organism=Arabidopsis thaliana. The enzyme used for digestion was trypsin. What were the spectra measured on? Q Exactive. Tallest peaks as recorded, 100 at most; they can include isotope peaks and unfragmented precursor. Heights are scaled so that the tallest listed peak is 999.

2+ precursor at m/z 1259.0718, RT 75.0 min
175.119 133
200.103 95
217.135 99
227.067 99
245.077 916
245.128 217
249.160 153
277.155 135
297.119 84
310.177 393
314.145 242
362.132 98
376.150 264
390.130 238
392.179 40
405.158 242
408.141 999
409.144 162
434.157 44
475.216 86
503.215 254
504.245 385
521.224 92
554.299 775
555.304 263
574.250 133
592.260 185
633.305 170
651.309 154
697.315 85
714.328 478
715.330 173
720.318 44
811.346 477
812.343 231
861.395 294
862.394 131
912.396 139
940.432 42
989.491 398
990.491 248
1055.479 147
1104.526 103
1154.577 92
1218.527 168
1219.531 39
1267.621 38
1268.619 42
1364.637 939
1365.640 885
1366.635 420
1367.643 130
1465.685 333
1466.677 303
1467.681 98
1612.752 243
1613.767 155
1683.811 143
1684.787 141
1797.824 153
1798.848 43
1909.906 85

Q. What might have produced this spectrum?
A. EDYLAQNAFTPYDKFC[Carbamidomethyl]PFYK, 0.99

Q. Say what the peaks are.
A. int. AQ 200.103; int. PF-CO 217.135; b2-H2O 227.067; b2 245.077; int. PF 245.128; int. YL-CO 249.160; int. YL 277.155; y2 310.177; int. AQN 314.145; int. PYD 376.150; b3-H2O 390.130; int. DYL 392.179; int. FC[Carbamidomethyl]P 405.158; b3 408.141; b3 isotope 409.144; b4-H2O 503.215; int. PYDK 504.245; b4 521.224; y4 554.299; y4 isotope 555.304; b5-H2O 574.250; b5 592.260; y5 714.328; y5 isotope 715.330; b6 720.318; int. PYDKFC[Carbamidomethyl] 811.346; int. PYDKFC[Carbamidomethyl] isotope 812.343; y6 861.395; y6 isotope 862.394; y7 989.491; y7 isotope 990.491; y8 1104.526; y10 1364.637; y10 isotope 1365.640; y10 2nd isotope 1366.635; y10 3rd isotope 1367.643; y11 1465.685; y11 isotope 1466.677; y11 2nd isotope 1467.681; y12 1612.752; y12 isotope 1613.767; y14 1797.824

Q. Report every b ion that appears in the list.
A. b2, b3, b4, b5 and b6.

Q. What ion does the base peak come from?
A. m/z 408.141 is due to b3, that is, the first 3 residues (EDY), charge 1+.

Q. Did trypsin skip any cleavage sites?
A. 1 altogether: after K14.